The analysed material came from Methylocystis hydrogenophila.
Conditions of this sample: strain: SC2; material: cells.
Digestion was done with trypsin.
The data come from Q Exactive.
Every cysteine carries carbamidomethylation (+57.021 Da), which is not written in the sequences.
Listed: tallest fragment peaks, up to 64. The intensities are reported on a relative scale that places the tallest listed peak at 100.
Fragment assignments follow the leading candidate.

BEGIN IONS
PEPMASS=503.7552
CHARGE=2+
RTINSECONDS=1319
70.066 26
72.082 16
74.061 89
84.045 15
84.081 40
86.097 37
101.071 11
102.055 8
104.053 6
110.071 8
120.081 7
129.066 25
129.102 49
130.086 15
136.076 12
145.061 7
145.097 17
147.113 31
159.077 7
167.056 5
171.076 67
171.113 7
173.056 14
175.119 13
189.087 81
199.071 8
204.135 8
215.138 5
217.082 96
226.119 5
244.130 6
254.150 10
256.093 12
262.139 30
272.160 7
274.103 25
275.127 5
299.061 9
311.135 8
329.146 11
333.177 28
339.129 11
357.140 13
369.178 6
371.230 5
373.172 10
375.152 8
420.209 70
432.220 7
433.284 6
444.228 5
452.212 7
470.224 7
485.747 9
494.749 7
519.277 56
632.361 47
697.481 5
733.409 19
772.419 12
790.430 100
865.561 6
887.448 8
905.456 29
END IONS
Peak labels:
  147.113 y1 +K
  262.139 y2 +D
  333.177 y3 +A
  420.209 y4 +S
  519.277 y5 +V
  632.361 y6 +L
  733.409 y7 +T
  790.430 y8 +G
  905.456 y9 +D
  217.082 b2 +TD
  274.103 b3 +G
  375.152 b4 +T
  129.102 y1-H2O
  130.086 y1-NH3
  244.130 y2-H2O
  772.419 y8-H2O
  887.448 y9-H2O
  444.228 y9-H2O 2+
  199.071 b2-H2O
  256.093 b3-H2O
  357.140 b4-H2O
  470.224 b5-H2O
  74.061 a1
  189.087 a2
  494.749 prec-H2O 2+
  145.061 internal DG-CO
  159.077 internal GT
  173.056 internal DG
  215.138 internal TL
  254.150 internal GTL-H2O
  272.160 internal GTL
  371.230 internal GTLV
  373.172 internal VSAD
  72.082 immonium V
  84.081 immonium K-NH3
  86.097 immonium L/I
Candidates:
1. TDGTLVSADK [99%]
PTMs: none
Matched intensity: 75%
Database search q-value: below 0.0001
Order not fixed by the main ion series: none